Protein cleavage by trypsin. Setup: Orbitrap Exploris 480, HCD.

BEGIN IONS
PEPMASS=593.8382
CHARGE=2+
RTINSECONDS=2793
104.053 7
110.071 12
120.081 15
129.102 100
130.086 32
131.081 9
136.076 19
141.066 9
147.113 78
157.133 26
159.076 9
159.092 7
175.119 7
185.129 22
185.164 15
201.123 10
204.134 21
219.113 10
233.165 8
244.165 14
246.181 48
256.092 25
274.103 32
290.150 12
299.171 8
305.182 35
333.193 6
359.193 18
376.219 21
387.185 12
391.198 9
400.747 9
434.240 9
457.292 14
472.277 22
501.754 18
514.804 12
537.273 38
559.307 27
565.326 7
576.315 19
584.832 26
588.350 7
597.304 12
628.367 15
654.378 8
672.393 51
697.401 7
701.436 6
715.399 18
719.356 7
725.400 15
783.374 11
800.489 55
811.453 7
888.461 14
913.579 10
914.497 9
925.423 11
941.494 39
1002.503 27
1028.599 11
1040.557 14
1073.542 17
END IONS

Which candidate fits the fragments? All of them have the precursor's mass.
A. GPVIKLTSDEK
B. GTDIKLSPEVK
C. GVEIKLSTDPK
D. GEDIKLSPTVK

GTDIKLSPEVK, choice B. Matched b and y ions stand at 3 for A, 19 for B, 5 for C and 5 for D.

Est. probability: 99%
Fragment assignments:
m/z 147.11: y(1)+
m/z 246.18: y(2)+
m/z 472.28: y(4)+
m/z 559.31: y(5)+
m/z 672.39: y(6)+
m/z 800.49: y(7)+
m/z 400.75: y(7)++
m/z 913.58: y(8)+
m/z 457.29: y(8)++
m/z 1028.60: y(9)+
m/z 514.80: y(9)++
m/z 565.33: y(10)++
m/z 159.08: b(2)+
m/z 274.10: b(3)+
m/z 387.19: b(4)+
m/z 628.37: b(6)+
m/z 715.40: b(7)+
m/z 941.49: b(9)+
m/z 1040.56: b(10)+
m/z 129.10: y(1)-H2O+
m/z 130.09: y(1)-NH3+
m/z 654.38: y(6)-H2O+
m/z 141.07: b(2)-H2O+
m/z 256.09: b(3)-H2O+
m/z 131.08: a(2)+
m/z 359.19: a(4)+
m/z 584.83: precursor-H2O++
m/z 201.12: internal LS